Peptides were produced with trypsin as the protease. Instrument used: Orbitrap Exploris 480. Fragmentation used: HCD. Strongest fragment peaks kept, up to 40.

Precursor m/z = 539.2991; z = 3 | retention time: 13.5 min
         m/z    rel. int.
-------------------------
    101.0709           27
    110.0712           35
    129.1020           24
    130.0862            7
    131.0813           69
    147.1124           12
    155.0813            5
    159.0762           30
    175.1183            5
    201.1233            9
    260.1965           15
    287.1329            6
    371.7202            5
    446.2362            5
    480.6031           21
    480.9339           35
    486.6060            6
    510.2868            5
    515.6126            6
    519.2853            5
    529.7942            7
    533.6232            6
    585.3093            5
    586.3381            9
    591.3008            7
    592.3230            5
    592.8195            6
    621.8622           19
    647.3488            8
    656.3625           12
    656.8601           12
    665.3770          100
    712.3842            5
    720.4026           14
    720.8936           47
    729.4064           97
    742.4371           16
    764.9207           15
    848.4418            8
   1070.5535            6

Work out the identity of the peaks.
- 147.1124: y1
- 260.1965: y2
- 529.7942: y8++
- 586.3381: y9++
- 621.8622: y10++
- 665.3770: y11++
- 729.4064: y12++
- 486.6060: y12+++
- 764.9207: y13++
- 510.2868: y13+++
- 159.0762: b2
- 287.1329: b3
- 129.1020: y1-H2O
- 130.0862: y1-NH3
- 656.3625: y11-H2O++
- 656.8601: y11-NH3++
- 720.4026: y12-H2O++
- 720.8936: y12-NH3++
- 131.0813: a2
- 533.6232: prec-NH3+++
- 101.0709: immonium Q

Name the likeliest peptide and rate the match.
{"SAQSALRQKEQELK": "high, 99%"}